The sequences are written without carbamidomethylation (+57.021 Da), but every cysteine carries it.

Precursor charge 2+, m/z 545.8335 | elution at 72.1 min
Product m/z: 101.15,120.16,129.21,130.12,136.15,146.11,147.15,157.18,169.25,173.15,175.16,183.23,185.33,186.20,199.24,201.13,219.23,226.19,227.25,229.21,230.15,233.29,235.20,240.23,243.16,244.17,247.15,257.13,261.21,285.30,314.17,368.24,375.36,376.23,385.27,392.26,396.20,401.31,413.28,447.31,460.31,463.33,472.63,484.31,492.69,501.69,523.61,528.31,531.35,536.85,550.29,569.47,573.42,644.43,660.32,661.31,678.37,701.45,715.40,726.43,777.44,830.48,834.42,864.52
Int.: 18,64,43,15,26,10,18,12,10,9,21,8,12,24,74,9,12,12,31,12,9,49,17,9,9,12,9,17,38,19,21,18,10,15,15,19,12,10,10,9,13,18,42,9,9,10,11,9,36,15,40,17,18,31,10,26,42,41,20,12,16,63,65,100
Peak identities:
* 136.15 = Y immonium
* 157.18 = y1-H2O
* 175.16 = y1
* 199.24 = a2
* 227.25 = b2
* 244.17 = y2-H2O
* 375.36 = y3
* 447.31 = b4
* 531.35 = y5
* 536.85 = precursor-H2O^2
* 644.43 = y6
* 701.45 = y7
* 864.52 = y8
Best candidate: LIYGLGVLSR
P(correct): 80%
Competing matches: LIYGLGVISR (20%)
I/L variants: identical fragment masses.

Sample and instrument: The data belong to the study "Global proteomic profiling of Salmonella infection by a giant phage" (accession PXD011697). Recorded for this sample: organism: Salmonella enterica serovar Typhimurium; material: cells; medium: M9CA medium with glucose. enzyme=trypsin. MS instrument: Orbitrap Fusion Lumos. Fragment masses are of low resolution, good to about 0.5 m/z.